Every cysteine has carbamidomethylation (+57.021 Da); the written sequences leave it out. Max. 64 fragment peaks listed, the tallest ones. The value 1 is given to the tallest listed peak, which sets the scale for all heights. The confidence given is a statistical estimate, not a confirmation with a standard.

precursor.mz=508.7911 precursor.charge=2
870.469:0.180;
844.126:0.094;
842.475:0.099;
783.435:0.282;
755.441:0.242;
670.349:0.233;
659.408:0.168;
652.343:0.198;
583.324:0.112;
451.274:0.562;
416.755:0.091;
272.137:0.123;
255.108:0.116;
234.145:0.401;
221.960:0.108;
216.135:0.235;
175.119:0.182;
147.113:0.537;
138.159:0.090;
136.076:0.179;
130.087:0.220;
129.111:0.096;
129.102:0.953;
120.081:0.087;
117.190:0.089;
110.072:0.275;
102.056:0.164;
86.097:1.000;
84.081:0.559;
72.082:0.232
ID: DRPTLSLSK
Certainty: confident, 99%
Molecular formula: C43H77N13O15
Calculated monoisotopic mass: 1015.5662 Da
Share of listed intensity explained: 77%
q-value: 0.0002
Source protein: Bifunctional cytochrome P450/NADPH--P450 reductase (BATR1942_01195, A0ABN3Z921)
Position in protein: 25-33
Taxon: Bacillus atrophaeus
Measured neutral mass: 1015.568 Da
Explained peaks: Imm-L/I 86.097; y1-H2O 129.102; y8++ 451.274; Imm-K-NH3 84.081; y1 147.113; y2 234.145; b7 783.435; a7 755.441; y2-H2O 216.135; b6 670.349; y1-NH3 130.087; b6-H2O 652.343; b8 870.469; b2 272.137; b2-NH3 255.108; b5 583.324; a8 842.475

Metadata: Organism(s): Bacillus atrophaeus ATCC 9372. Experimental condition: strain: ATCC 9372; material: spores; extract: SDS-PAGE single band, trypsin digest. Digestion of the proteins employed trypsin. Measurements were performed with Q Exactive HF as the instrument.